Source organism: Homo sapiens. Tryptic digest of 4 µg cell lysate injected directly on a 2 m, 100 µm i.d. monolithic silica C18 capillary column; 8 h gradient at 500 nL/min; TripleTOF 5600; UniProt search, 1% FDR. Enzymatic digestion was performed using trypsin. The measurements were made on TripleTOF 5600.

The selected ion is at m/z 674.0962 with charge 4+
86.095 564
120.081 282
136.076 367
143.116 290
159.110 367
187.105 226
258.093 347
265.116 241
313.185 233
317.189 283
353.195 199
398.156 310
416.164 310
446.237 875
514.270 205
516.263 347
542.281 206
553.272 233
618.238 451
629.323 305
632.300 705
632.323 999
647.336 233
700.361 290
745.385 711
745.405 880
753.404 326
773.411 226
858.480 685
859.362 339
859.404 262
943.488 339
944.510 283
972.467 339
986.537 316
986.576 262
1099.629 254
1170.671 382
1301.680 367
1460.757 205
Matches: {"SVTYTLAQLPC(+57.02)ASMALQILWEAAR": 0.90}
PTMs: carbamidomethylation on C11
Monoisotopic mass: 2692.3717 Da
Share of listed intensity explained: 54%
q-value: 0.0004
From protein: Prostaglandin E synthase (PTGES, O14684)
Residues: 127-150
Species: Homo sapiens
Observed mass: 2692.356 Da
Ions assigned:
86.095 564 imm. L/I
120.081 282 n/a
136.076 367 imm. Y
143.116 290 n/a
159.110 367 a2
187.105 226 b2
258.093 347 internal PC(+57.02)
265.116 241 internal TY
313.185 233 internal LAQ
317.189 283 y3
353.195 199 n/a
398.156 310 n/a
416.164 310 n/a
446.237 875 y4
514.270 205 n/a
516.263 347 n/a
542.281 206 n/a
553.272 233 n/a
618.238 451 internal PC(+57.02)ASMA
629.323 305 n/a
632.300 705 n/a
632.323 999 y5
647.336 233 b6-18
700.361 290 n/a
745.385 711 n/a
745.405 880 y6
753.404 326 n/a
773.411 226 n/a
858.480 685 y7
859.362 339 n/a
859.404 262 n/a
943.488 339 n/a
944.510 283 n/a
972.467 339 n/a
986.537 316 y8
986.576 262 n/a
1099.629 254 y9
1170.671 382 y10
1301.680 367 y11
1460.757 205 n/a